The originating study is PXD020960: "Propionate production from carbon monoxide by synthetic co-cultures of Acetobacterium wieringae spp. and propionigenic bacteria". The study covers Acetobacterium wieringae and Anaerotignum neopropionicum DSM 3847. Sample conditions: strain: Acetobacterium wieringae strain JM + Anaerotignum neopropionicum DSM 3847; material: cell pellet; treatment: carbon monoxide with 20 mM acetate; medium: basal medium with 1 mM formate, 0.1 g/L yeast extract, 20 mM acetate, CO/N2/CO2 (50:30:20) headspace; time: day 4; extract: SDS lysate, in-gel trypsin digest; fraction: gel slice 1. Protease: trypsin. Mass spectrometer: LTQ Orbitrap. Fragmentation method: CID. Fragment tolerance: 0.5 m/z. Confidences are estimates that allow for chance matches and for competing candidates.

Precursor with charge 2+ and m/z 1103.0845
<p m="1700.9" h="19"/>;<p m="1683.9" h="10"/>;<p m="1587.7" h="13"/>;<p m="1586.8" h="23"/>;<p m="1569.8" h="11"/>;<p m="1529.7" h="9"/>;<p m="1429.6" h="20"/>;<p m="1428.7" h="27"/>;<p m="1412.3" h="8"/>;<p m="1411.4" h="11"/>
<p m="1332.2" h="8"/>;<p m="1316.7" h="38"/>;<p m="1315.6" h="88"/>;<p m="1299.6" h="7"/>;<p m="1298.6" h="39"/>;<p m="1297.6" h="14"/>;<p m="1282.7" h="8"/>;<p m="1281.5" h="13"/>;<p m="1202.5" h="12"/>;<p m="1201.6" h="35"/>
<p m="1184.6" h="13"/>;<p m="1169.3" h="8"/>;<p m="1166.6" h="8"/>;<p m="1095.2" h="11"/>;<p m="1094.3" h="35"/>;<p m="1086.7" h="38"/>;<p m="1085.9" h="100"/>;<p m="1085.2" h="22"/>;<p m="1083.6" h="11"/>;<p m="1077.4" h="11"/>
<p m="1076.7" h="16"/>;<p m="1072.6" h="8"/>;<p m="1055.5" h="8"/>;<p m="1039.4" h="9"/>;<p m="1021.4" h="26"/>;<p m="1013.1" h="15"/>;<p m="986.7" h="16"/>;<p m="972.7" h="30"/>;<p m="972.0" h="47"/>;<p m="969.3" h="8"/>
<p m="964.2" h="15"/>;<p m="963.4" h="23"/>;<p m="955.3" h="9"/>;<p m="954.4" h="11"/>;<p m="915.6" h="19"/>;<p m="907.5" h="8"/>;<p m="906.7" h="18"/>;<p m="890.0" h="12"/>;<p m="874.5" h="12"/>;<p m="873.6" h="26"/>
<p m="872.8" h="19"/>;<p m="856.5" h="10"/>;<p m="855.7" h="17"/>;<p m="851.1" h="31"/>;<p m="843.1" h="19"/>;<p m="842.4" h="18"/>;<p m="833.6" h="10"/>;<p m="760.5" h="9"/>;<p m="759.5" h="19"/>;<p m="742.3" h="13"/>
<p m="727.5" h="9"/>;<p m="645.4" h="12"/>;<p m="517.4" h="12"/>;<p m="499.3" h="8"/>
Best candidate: YVLENGTINTNLNNKEQLK
Estimated confidence: almost certain
Modified residues: none
Intensity explained: 51%
Backbone bonds with an ion: 12 of 18
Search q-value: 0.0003
Species: Acetobacterium wieringae
Peak identities:
y4	517.4
y5	645.4
y6	759.5
y7	873.6
y8	986.7
y10	1201.6
y11	1315.6
y13	1529.7
y14	1586.8
y15	1700.9
y15 2+	851.1
y16 2+	915.6
y17 2+	972.0
y4-H2O	499.3
y6-NH3	742.3
y9-NH3	1083.6
y10-NH3	1184.6
y11-H2O	1297.6
y11-NH3	1298.6
y14-NH3	1569.8
y15-NH3	1683.9
y12 or b13-H2O	1428.7
precursor-H2O 2+	1094.3
y6 isotope	760.5
y7 isotope	874.5
y11-NH3 isotope	1299.6
y11 isotope	1316.7
y14 isotope	1587.7